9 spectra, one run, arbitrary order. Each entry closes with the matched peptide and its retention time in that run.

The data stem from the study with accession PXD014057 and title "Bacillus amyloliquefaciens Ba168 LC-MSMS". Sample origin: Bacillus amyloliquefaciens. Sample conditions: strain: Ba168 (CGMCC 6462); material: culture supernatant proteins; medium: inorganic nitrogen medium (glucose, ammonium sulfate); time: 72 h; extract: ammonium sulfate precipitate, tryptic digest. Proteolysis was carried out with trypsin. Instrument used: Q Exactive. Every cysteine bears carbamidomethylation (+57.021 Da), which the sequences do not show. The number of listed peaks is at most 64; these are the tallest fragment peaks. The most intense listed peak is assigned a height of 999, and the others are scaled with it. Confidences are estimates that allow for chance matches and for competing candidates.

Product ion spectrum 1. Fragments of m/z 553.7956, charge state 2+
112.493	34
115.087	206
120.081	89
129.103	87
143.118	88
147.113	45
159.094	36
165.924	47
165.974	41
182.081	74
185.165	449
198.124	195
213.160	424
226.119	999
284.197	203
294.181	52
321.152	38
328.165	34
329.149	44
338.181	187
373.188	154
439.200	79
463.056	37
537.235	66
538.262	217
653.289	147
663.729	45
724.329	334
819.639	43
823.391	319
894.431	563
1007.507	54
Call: VLAVADAEYR [99%]
Ion assignments: {"185.165": "a2", "213.160": "b2", "284.197": "b3", "321.152": "y2-NH3", "338.181": "y2", "439.200": "y8-NH3^2", "538.262": "y4", "653.289": "y5", "724.329": "y6", "823.391": "y7", "894.431": "y8", "1007.507": "y9"}
RT (min): 39.8

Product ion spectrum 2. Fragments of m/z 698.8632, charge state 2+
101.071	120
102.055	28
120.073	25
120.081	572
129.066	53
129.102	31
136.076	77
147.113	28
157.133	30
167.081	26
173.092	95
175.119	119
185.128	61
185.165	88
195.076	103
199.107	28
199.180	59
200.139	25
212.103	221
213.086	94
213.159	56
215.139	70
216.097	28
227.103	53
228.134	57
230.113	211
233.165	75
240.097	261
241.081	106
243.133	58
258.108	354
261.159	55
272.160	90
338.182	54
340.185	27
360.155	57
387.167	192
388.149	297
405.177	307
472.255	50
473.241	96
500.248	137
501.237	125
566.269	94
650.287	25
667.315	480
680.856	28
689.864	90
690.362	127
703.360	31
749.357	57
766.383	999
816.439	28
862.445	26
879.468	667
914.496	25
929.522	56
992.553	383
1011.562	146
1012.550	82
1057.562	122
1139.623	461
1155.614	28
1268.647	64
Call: QEFLIVTNNYR [99%]
Ion assignments: {"101.071": "a1", "102.055": "E immonium", "120.081": "F immonium", "136.076": "Y immonium", "175.119": "y1", "185.165": "int(IV-CO)", "213.159": "int(IV)", "216.097": "int(TN)", "230.113": "a2", "233.165": "int(FL-CO)", "240.097": "b2-H2O", "241.081": "b2-NH3", "258.108": "b2", "261.159": "int(FL)", "338.182": "y2", "387.167": "b3-H2O", "388.149": "b3-NH3", "405.177": "b3", "500.248": "b4-H2O", "501.237": "b4-NH3", "566.269": "y4", "650.287": "y5-NH3", "667.315": "y5", "689.864": "precursor-H2O^2", "690.362": "precursor-H2O^2 13C", "749.357": "y6-NH3", "766.383": "y6", "862.445": "y7-NH3", "879.468": "y7", "992.553": "y8", "1139.623": "y9"}
RT (min): 53.1

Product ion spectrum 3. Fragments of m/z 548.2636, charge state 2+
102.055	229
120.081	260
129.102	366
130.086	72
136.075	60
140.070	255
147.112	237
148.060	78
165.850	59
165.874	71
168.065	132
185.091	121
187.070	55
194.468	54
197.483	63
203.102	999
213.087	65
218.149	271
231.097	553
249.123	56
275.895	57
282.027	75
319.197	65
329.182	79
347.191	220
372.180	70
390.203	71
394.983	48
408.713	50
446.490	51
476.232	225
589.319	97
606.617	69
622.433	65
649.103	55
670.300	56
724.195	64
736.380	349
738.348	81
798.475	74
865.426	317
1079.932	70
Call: TEEFLEEAK [99%]
Ion assignments: {"102.055": "E immonium", "120.081": "F immonium", "129.102": "y1-H2O", "130.086": "y1-NH3", "147.112": "y1", "203.102": "a2", "213.087": "b2-H2O", "218.149": "y2", "231.097": "b2", "329.182": "y3-H2O", "347.191": "y3", "390.203": "int(EFL)", "476.232": "y4", "589.319": "y5", "736.380": "y6", "865.426": "y7"}
RT (min): 40.3

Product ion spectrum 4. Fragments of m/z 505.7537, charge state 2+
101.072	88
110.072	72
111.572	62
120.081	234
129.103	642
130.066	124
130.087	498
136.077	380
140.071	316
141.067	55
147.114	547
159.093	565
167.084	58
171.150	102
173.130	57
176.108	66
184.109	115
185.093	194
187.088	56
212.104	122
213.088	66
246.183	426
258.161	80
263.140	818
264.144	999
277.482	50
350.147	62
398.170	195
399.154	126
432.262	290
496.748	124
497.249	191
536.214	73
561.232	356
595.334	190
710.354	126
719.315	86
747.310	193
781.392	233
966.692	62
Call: QTADYWVK [90%]
Ion assignments: {"101.072": "a1", "129.103": "y1-H2O", "130.087": "y1-NH3", "136.077": "Y immonium", "147.114": "y1", "159.093": "W immonium", "212.104": "b2-H2O", "213.088": "b2-NH3", "246.183": "y2", "398.170": "b4-H2O", "399.154": "b4-NH3", "432.262": "y3", "496.748": "precursor-H2O^2", "536.214": "int(ADYW)", "561.232": "b5-H2O", "595.334": "y4", "710.354": "y5", "747.310": "b6-H2O", "781.392": "y6"}
RT (min): 39.0

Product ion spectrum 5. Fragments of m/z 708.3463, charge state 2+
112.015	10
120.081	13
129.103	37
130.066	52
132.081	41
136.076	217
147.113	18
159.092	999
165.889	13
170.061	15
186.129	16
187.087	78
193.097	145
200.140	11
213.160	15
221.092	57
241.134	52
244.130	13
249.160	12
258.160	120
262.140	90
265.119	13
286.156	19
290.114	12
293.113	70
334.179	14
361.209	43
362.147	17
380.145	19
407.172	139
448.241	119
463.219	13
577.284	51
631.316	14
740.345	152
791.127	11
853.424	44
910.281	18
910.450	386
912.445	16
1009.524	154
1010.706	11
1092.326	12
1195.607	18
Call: GYWVGIYESVDK [99%]
Ion assignments: {"129.103": "y1-H2O", "136.076": "Y immonium", "147.113": "y1", "159.092": "W immonium", "193.097": "a2", "221.092": "b2", "244.130": "y2-H2O", "258.160": "int(WV-CO)", "262.140": "y2", "265.119": "int(YE-CO)", "286.156": "int(WV)", "293.113": "int(YE)", "334.179": "int(GIY)", "361.209": "y3", "380.145": "int(YES)", "407.172": "b3", "448.241": "y4", "463.219": "int(GIYE)", "577.284": "y5", "740.345": "y6", "853.424": "y7", "910.450": "y8", "1009.524": "y9", "1195.607": "y10"}
RT (min): 54.5

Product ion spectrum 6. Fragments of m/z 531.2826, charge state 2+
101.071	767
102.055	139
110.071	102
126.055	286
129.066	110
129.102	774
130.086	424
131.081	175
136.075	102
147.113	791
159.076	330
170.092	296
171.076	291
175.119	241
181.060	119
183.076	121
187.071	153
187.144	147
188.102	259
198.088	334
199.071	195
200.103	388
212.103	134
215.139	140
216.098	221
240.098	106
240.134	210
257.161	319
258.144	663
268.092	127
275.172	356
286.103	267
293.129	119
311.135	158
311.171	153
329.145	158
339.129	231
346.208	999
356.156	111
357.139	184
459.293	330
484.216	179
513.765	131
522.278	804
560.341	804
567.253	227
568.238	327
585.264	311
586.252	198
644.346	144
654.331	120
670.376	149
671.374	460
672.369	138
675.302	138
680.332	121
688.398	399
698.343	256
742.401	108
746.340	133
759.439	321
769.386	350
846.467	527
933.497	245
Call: QSSAQTIAQK [99%]
Ion assignments: {"101.071": "a1", "129.102": "y1-H2O", "130.086": "y1-NH3", "131.081": "int(SA-CO)", "147.113": "y1", "159.076": "int(SA)", "187.144": "int(TI-CO)", "188.102": "a2", "198.088": "b2-H2O", "199.071": "b2-NH3", "200.103": "int(AQ)", "215.139": "int(TI)", "216.098": "b2", "257.161": "y2-H2O", "258.144": "y2-NH3", "275.172": "y2", "286.103": "b3-NH3", "346.208": "y3", "356.156": "b4-H2O", "357.139": "b4-NH3", "459.293": "y4", "484.216": "b5-H2O", "522.278": "precursor-H2O^2", "560.341": "y5", "585.264": "b6-H2O", "586.252": "b6-NH3", "671.374": "y6-NH3", "688.398": "y6", "698.343": "b7-H2O", "759.439": "y7", "769.386": "b8-H2O", "846.467": "y8", "933.497": "y9"}
RT (min): 15.2

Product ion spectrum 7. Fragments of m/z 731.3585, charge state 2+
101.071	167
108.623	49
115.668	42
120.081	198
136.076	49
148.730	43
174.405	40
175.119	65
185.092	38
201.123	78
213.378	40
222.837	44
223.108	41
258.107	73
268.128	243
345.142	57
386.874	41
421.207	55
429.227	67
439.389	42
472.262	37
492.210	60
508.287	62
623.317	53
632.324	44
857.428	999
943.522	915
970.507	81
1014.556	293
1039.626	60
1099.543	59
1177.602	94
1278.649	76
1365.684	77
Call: FSQEIPHDLYGR [99%]
Ion assignments: {"101.071": "Q immonium", "120.081": "F immonium", "136.076": "Y immonium", "175.119": "y1", "345.142": "int(SQE)", "492.210": "b4", "508.287": "y4", "623.317": "y5", "857.428": "y7", "970.507": "y8", "1099.543": "y9"}
RT (min): 46.7

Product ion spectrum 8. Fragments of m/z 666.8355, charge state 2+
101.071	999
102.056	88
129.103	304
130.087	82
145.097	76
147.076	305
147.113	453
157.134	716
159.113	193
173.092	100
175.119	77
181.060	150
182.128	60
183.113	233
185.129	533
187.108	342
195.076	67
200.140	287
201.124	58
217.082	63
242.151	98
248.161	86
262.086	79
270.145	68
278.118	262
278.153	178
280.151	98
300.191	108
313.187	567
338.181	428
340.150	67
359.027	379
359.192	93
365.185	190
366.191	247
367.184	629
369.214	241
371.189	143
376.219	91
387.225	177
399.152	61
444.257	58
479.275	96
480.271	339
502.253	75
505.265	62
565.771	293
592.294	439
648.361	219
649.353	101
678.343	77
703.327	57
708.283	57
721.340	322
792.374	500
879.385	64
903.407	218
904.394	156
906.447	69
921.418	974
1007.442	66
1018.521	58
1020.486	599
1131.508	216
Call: ALQVEAESEQTK [99%]
Ion assignments: {"101.071": "Q immonium", "102.056": "E immonium", "129.103": "y1-H2O", "130.087": "y1-NH3", "147.113": "y1", "157.134": "a2", "185.129": "b2", "217.082": "int(ES)", "242.151": "int(LQ)", "248.161": "y2", "313.187": "b3", "359.192": "y3-NH3", "376.219": "y3", "505.265": "y4", "565.771": "y10-H2O^2", "592.294": "y5", "703.327": "y6-H2O", "721.340": "y6", "792.374": "y7", "903.407": "y8-H2O", "904.394": "y8-NH3", "921.418": "y8", "1020.486": "y9", "1131.508": "y10-NH3"}
RT (min): 25.1

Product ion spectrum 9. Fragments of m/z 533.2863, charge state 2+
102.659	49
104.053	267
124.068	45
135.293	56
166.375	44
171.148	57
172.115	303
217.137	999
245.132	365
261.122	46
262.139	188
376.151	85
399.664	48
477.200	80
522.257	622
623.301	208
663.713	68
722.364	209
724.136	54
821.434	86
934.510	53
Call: MLVVTPYDK [99%]
Ion assignments: {"104.053": "M immonium", "217.137": "a2", "245.132": "b2", "261.122": "int(PY)", "262.139": "y2", "376.151": "int(PYD)", "522.257": "y4", "623.301": "y5", "722.364": "y6", "821.434": "y7", "934.510": "y8"}
RT (min): 47.0